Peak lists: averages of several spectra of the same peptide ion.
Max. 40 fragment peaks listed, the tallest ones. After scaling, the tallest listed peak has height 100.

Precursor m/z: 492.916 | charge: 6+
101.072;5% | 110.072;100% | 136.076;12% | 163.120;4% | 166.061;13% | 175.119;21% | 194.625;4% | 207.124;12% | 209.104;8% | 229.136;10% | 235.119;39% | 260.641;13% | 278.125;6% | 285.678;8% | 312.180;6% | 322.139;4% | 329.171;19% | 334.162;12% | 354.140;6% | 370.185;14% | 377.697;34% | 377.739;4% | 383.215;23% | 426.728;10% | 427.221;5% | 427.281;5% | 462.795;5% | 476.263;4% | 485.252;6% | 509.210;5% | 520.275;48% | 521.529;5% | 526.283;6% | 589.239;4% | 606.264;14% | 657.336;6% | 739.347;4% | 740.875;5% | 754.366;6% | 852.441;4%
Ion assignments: y1 at 175.119 | y2 at 312.180 | y3 at 383.215 | y4 at 520.275 | y4++ at 260.641 | y5 at 657.336 | y5++ at 329.171 | y6++ at 377.697 | b2++ at 194.625 | b3++ at 278.125 | b5++ at 370.185 | b6 at 852.441 | b6++ at 426.728 | b7++ at 476.263 | b12++ at 740.875 | b3-H3PO4++ at 229.136 | b4-H3PO4++ at 285.678 | b6-H3PO4++ at 377.739 | b8-H3PO4++ at 462.795 | internal-PH-CO at 207.124 | internal-AH at 209.104 | internal-PH at 235.119 | internal-TGY at 322.139 | internal-HQQD at 509.210 | internal-PHQQD at 606.264 | imm Q at 101.072 | imm H at 110.072 | imm Y at 136.076
Suggested sequence: (itraq4)-SRS(ph)LALVAHTGYLPHQQDPHHAHR
ID confidence: 60%
Other possibilities: (itraq4)-S(ph)RSLALVAHTGYLPHQQDPHHAHR (35%)
From protein: DmX-like protein 1 (Dmxl1, Q6PNC0)
Protein positions: 320-343
Taxon: Mus musculus

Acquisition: Taxonomy: Mus musculus. Fragmentation was done with HCD.